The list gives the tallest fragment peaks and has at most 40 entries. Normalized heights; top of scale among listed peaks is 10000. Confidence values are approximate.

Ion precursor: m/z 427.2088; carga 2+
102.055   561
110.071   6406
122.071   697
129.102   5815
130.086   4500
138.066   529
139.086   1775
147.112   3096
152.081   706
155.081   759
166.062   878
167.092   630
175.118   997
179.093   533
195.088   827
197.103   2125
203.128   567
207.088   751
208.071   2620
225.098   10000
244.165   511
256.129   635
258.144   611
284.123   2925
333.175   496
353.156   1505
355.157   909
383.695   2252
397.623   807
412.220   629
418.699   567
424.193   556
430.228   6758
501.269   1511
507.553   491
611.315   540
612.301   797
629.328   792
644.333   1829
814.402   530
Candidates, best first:
* SHQAPGEK (99%)
PTMs: none | Formula: C35H56N12O13 | Monoisotopic mass: 852.4090 Da | Mass error: -6.9 ppm | Explained intensity: 78% | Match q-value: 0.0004 | Precursor neutral mass: 852.403 Da | Peptide ends: one end was not made by the enzyme
Fragment ions: y1 at 147.112; y3 at 333.175; y4 at 430.228; y5 at 501.269; y6 at 629.328; y7²⁺ at 383.695; b2 at 225.098; b3 at 353.156; b4 at 424.193; y1-H2O at 129.102; y1-NH3 at 130.086; y2-H2O at 258.144; y4-H2O at 412.220; y6-H2O at 611.315; y6-NH3 at 612.301; b2-H2O at 207.088; a2 at 197.103; prec-NH3²⁺ at 418.699; int(PG) at 155.081; int(PGE) at 284.123; int(APGE) at 355.157; immonium E at 102.055; immonium H at 110.071

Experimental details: The study covers Mycobacterium tuberculosis and Homo sapiens. Sample details: extract: FASP tryptic digest. Enzyme used for proteolysis: trypsin. The instrument was Q Exactive, and the fragmentation method was HCD.